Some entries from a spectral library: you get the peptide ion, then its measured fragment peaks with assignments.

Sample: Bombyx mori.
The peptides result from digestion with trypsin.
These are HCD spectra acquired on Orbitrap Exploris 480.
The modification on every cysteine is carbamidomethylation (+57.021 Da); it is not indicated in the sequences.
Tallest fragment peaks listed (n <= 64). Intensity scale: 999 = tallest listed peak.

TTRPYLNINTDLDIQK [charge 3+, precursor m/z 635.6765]
159.0922 122
175.1205 93
183.1136 25
187.0878 163
200.1404 38
201.1240 42
216.0994 29
228.1349 38
229.1195 26
240.1352 23
241.1347 26
242.1513 42
255.1509 21
257.1613 45 y2-H2O
258.1629 77
272.1393 20
272.1765 409
275.1713 67 y2
286.1545 22
296.1673 29
300.1717 588 y5-NH3^2
344.1472 36 int DLD
352.7106 44
359.2051 59 b3
387.2719 40
388.2572 62 y3
401.2615 22
415.2213 26 b7-NH3^2
423.7287 36 b7^2
445.1946 31 int TDLD
456.2597 20 b4
503.2865 55 y4
516.3203 21
542.2123 23
545.2665 21
559.2359 34
591.3318 58
616.3672 73 y5
619.3235 169 b5
627.3221 21
644.3657 27
672.3102 22
701.3973 304
704.4108 47 a6
731.3931 81 y6
732.4050 135 b6
798.4147 21
802.4318 25
816.4239 197
818.4561 61 a7
832.4407 88 y7
846.4484 367 b7
856.4238 31
872.4625 38
873.4445 884
928.4800 35 y8-H2O
929.4642 68 y8-NH3
931.5447 70
946.4847 85 y8
954.4943 33
959.5299 55 b8
971.5205 36
972.5137 999
1158.6036 32
Confidence: 99%

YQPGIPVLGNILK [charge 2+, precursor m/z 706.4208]
147.0444 33
147.1131 68 y1
155.0819 502
159.0916 33
169.1343 44
175.1197 87
181.0620 41
181.0977 588
186.1245 56
197.1287 58
214.1198 30
223.1813 33
227.1203 46
228.1358 31
233.1291 42
240.1711 137
241.1922 242
251.1768 51
258.0767 58
260.1965 33 y2
261.1254 33
264.1351 36 a2
268.1666 243 int PGI
269.1875 170
275.1030 166 b2-NH3
285.1560 47 int LGN
291.1160 34
292.1301 340 b2
304.1629 196
310.2141 39 int IPV
351.2048 41
362.2057 35
383.2304 264
398.2425 34 int LGNI
427.2827 93 y8^2
464.2589 41
481.2779 64 int PVLGN
482.2969 64
544.3474 106 y5
560.8585 52 y11^2
577.3634 51
594.3640 143 int PVLGNI
629.3259 96
657.4318 147 y6
748.4415 56
756.4980 42 y7
815.3926 178
816.3932 244
832.4374 29
836.5353 31
853.5531 999 y8
861.5268 76
928.4778 133
929.4797 252
945.5258 31
974.6108 37
1023.6579 72 y10
1027.5481 28
1028.5497 79
1074.5735 29
1103.7019 32
1120.7118 693 y11
1141.5862 57
1142.5929 223
Confidence: 99%